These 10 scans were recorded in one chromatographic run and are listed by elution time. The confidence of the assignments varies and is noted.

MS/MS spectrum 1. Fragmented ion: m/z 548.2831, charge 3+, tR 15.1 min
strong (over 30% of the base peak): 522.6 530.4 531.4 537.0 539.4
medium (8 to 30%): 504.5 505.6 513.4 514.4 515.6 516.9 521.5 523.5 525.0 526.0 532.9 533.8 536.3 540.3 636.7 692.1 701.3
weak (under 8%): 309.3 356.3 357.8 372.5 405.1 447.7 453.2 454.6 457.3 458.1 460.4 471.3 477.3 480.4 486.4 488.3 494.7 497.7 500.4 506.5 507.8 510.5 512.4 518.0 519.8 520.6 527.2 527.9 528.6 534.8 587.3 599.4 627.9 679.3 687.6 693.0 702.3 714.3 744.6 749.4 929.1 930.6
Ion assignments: 522.6 y10(2+) | 599.4 b5 | 636.7 y12(2+) | 692.1 b13(2+) or y13-18(2+) | 701.3 y13(2+) | 714.3 b6
Best match: NKEVKN[Deamidated]GQGPTEVNK
Confidence in the match: highly likely
Close rivals: none close
Modifications: deamidation on N6; Calculated monoisotopic mass: 1641.8322 Da; Measured neutral mass: 1641.827 Da

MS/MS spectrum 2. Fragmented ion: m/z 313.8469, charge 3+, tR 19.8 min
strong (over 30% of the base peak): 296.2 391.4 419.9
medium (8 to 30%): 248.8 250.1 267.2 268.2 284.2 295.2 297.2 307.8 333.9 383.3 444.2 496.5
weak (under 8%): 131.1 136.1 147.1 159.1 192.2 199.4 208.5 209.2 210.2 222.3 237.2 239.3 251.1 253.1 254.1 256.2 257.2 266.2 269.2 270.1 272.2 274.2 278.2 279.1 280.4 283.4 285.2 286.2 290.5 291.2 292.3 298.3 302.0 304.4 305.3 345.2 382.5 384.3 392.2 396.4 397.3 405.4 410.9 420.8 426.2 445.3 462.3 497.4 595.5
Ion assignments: 159.1 b2 | 248.8 y4(2+) | 267.2 y2-17 | 274.2 b3 | 284.2 y2 | 307.8 prec-18(3+) | 333.9 y6(2+) | 345.2 b4 | 383.3 y3 | 384.3 y3 13C | 391.4 y7(2+) | 397.3 b8(2+) | 419.9 y8(2+) | 426.2 b5-18 | 444.2 b5 | 445.3 b5 13C | 496.5 y4 | 497.4 y4 13C
Best match: TGN[Deamidated]AVLVHK
Confidence in the match: almost certain
Close rivals: none close
Modifications: deamidation on N3; Calculated monoisotopic mass: 938.5185 Da; Measured neutral mass: 938.519 Da

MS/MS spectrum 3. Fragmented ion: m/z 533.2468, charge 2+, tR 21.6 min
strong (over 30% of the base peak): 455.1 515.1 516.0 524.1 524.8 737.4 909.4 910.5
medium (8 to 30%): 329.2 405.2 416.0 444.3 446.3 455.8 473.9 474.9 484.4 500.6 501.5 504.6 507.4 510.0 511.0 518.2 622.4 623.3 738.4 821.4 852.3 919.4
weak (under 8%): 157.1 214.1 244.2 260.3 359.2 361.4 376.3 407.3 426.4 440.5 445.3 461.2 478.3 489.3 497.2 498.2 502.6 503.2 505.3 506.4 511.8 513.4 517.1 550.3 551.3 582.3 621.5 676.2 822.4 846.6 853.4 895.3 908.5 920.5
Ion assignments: 157.1 b2 | 214.1 b3 | 260.3 y2 | 329.2 b4 | 407.3 y3 | 444.3 b5 | 446.3 y8-18(2+) | 455.1 y8(2+) | 503.2 a6 | 518.2 y4-17 | 524.1 prec-18(2+) | 622.4 y5 | 623.3 y5 13C | 737.4 y6 | 738.4 y6 13C | 852.3 y7 | 909.4 y8 | 910.5 y8 13C | 919.4 b9 | 920.5 b9 13C
Best match: GVGDN[Deamidated]SQM[Oxidation]IK
Confidence in the match: almost certain
Close rivals: none close
Modifications: deamidation on N5 and oxidation on M8; Calculated monoisotopic mass: 1064.4808 Da; Measured neutral mass: 1064.479 Da

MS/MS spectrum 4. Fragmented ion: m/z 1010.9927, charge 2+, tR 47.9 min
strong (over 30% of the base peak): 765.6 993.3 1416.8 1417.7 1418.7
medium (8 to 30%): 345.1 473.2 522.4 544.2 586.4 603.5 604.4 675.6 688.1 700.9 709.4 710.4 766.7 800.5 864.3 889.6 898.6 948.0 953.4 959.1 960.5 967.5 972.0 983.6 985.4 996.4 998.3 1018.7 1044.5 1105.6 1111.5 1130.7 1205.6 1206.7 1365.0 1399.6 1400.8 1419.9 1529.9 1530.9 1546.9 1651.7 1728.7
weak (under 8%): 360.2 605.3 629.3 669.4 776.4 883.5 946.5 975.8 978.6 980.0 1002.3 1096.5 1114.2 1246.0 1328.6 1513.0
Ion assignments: 345.1 y3 | 360.2 b3-18 | 473.2 b4-18 | 586.4 b5-18 or y5-17 | 603.5 y5 | 604.4 b5 | 605.3 b5 13C | 765.6 y15(2+) | 889.6 y8 | 898.6 b8-18 | 960.5 y9 | 1205.6 y12 | 1206.7 y12 13C | 1328.6 b13-18 | 1399.6 b14-18 or y14-17 | 1416.8 y14 | 1513.0 y15-17 | 1529.9 y15 | 1530.9 y15 13C | 1546.9 b15 | 1728.7 b17-18
Best match: EM[Oxidation]TILPNTSGATNAEEAVR via the M+1 peak
Confidence in the match: almost certain
Close rivals: none close
Modifications: oxidation on M2; Calculated monoisotopic mass: 2018.9579 Da; Species: Clostridioides difficile; Measured neutral mass: 2019.971 Da (M+1 peak)

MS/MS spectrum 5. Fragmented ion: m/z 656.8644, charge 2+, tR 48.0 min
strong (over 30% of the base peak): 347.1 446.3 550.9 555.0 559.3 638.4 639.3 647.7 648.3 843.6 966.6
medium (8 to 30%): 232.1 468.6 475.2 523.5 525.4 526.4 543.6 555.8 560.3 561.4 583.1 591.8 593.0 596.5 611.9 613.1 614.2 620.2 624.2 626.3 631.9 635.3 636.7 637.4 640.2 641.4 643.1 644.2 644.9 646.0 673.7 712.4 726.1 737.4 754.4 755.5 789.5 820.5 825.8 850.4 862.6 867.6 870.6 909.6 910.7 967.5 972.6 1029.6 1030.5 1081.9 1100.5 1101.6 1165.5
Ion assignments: 232.1 y2 | 347.1 y3 | 446.3 y4 | 550.9 y11(2+) | 559.3 y5 | 560.3 y5 13C | 641.4 b7 | 647.7 prec-18(2+) | 737.4 b8-17 | 754.4 b8 | 843.6 y8 | 850.4 b9-17 | 867.6 b9 | 966.6 b10 | 967.5 b10 13C | 972.6 y9 | 1029.6 y10 | 1030.5 y10 13C | 1100.5 y11 | 1101.6 y11 13C
Best match: LVAGEGNILVN[Deamidated]GR
Confidence in the match: almost certain
Close rivals: none close
Modifications: deamidation on N11; Calculated monoisotopic mass: 1311.7147 Da; Species: Clostridioides difficile; Measured neutral mass: 1311.714 Da

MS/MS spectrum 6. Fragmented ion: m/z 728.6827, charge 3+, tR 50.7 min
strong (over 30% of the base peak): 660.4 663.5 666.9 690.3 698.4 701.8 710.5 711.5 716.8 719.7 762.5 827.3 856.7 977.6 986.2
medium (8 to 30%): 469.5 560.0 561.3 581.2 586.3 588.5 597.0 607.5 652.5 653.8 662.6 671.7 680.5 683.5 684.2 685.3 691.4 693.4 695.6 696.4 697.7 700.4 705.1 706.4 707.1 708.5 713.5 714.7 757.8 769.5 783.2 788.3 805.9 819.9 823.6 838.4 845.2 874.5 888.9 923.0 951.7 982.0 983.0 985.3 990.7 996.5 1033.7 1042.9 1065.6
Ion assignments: 560.0 b9(2+) | 561.3 y5 | 660.4 y6 | 698.4 b11(2+) | 762.5 b12(2+) | 788.3 y7 | 805.9 y13(2+) | 856.7 y14(2+) | 990.7 b16(2+) | 1065.6 y9
Best match: VNEETM[Oxidation]RELNYQVDELGK via the M+1 peak
Confidence in the match: almost certain
Close rivals: none close
Modifications: oxidation on M6; Calculated monoisotopic mass: 2182.0212 Da; Species: Clostridioides difficile; Measured neutral mass: 2183.026 Da (M+1 peak)

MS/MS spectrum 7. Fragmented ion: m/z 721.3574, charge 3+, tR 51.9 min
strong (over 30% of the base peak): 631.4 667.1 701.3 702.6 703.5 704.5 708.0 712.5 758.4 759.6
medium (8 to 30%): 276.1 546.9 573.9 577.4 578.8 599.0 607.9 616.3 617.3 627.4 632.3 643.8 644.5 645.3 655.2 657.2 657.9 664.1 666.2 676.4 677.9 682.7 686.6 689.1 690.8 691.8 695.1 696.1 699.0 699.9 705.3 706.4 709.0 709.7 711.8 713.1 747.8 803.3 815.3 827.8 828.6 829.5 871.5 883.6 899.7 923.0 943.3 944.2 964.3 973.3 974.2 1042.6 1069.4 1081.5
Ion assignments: 276.1 y2 | 631.4 b14(2+) | 644.5 y6 | 667.1 b15(2+) | 701.3 y7 | 702.6 b16(2+) | 758.4 y8 | 829.5 y9
Best match: FGVSASAPVM[Oxidation]VAGAAAGGPAAEEK via the M+1 peak
Confidence in the match: highly likely
Close rivals: none close
Modifications: oxidation on M10; Calculated monoisotopic mass: 2160.0521 Da; Species: Clostridioides difficile; Measured neutral mass: 2161.050 Da (M+1 peak)

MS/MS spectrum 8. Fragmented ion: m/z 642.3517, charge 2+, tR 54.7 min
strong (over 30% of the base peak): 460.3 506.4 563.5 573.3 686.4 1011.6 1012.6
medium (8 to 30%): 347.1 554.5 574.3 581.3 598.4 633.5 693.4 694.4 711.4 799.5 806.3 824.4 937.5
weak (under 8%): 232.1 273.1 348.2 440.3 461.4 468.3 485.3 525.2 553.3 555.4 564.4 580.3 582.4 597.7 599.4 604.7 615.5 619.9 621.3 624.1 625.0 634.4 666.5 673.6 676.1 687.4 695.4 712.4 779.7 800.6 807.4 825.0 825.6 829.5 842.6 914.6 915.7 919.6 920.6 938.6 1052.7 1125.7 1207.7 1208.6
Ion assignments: 232.1 y2 | 273.1 b3 | 347.1 y3 | 460.3 y4 | 461.4 y4 13C | 468.3 b5-17 | 485.3 b5 | 506.4 y9(2+) | 554.5 y10-18(2+) | 563.5 y10(2+) | 573.3 y5 | 574.3 y5 13C | 580.3 b6-18 | 581.3 b6-17 | 582.4 b6-17 13C | 598.4 b6 | 599.4 b6 13C | 633.5 prec-18(2+) | 686.4 y6 | 687.4 y6 13C | 693.4 b7-18 | 694.4 b7-17 | 695.4 b7-17 13C | 711.4 b7 | 712.4 b7 13C | 799.5 y7 | 800.6 y7 13C | 806.3 b8-18 | 824.4 b8 | 914.6 y8 | 915.7 y8 13C | 919.6 b9-18 | 937.5 b9 | 938.6 b9 13C | 1011.6 y9 | 1012.6 y9 13C | 1052.7 b10 | 1125.7 y10
Best match: SANPDLIIIN[Deamidated]GR
Confidence in the match: almost certain
Close rivals: none close
Modifications: deamidation on N10; Calculated monoisotopic mass: 1282.6881 Da; Measured neutral mass: 1282.689 Da

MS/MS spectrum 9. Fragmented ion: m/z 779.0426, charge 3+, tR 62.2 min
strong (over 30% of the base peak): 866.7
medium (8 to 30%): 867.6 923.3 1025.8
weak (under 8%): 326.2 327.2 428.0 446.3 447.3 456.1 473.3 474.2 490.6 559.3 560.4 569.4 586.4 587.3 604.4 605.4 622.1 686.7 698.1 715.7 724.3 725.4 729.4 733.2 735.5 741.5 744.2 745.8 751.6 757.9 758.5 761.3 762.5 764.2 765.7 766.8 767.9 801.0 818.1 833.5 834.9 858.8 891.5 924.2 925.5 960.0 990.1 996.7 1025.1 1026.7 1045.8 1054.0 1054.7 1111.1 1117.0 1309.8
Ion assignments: 474.2 b5-17 | 587.3 b6-17 | 604.4 b6 | 733.2 y12(2+) | 818.1 y14(2+) | 866.7 y15(2+) | 923.3 y16(2+) | 996.7 y17(2+) | 1054.0 y19(2+)
Best match: NN[Deamidated]GGFIPGIRPGEPTM[Oxidation]DYLNR
Confidence in the match: highly likely
Close rivals: none close
Modifications: deamidation on N2 and oxidation on M16; Calculated monoisotopic mass: 2334.1063 Da; Species: Clostridioides difficile; Measured neutral mass: 2334.106 Da

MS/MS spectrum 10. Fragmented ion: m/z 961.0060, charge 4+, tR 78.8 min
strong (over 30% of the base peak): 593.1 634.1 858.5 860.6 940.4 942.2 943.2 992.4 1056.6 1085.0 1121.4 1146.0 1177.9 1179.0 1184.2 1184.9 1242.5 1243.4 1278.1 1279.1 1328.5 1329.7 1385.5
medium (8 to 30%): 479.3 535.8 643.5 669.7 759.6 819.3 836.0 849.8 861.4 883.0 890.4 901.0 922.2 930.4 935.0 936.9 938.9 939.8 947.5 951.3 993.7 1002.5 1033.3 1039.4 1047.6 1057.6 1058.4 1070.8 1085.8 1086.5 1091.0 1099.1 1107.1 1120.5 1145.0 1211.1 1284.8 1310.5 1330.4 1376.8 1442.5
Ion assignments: 858.5 b9 | 1056.6 y18(2+) | 1070.8 y29(3+) or b11 | 1085.0 y19(2+) | 1177.9 y21(2+) | 1184.2 y33(3+) | 1242.5 y22(2+) | 1278.1 y23(2+) | 1284.8 b13 | 1328.5 y24(2+) | 1385.5 y25(2+)
Best match: M[Oxidation]AAPSGVEVVILTAEDAGQAFQNNTLGDKN[Deamidated]IFILFK via the M+2 peak
Confidence in the match: less likely
Close rivals: M[Oxidation]AAPSGVEVVILTAEDAGQAFQNN[Deamidated]TLGDKNIFILFK via the M+2 peak (less likely); M[Oxidation]AAPSGVEVVILTAEDAGQAFQN[Deamidated]NTLGDKNIFILFK via the M+2 peak (less likely); M[Oxidation]AAPSGVEVVILTAEDAGQ[Deamidated]AFQNNTLGDKNIFILFK via the M+2 peak (less likely)
Species: Clostridioides difficile; Measured neutral mass: 3839.995 Da (M+2 peak)

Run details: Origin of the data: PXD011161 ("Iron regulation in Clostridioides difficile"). This sample is of Clostridioides difficile 050-P50-2011 origin. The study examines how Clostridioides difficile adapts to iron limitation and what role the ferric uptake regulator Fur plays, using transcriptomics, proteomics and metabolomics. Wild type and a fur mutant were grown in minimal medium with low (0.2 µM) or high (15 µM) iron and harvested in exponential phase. Cells lysed by sonication in urea/thiourea/CHAPS buffer, acetone precipitation, SDS-PAGE with lanes cut into 10 slices, in-gel trypsin digestion; nanoLC (self-packed C18, 80 min acetic acid/acetonitrile gradient) on an Orbitrap Elite. Proteins were digested with trypsin. Fragment spectra were generated by CID and measured on LTQ Orbitrap Elite. Fragment m/z values are accurate only to about 0.5.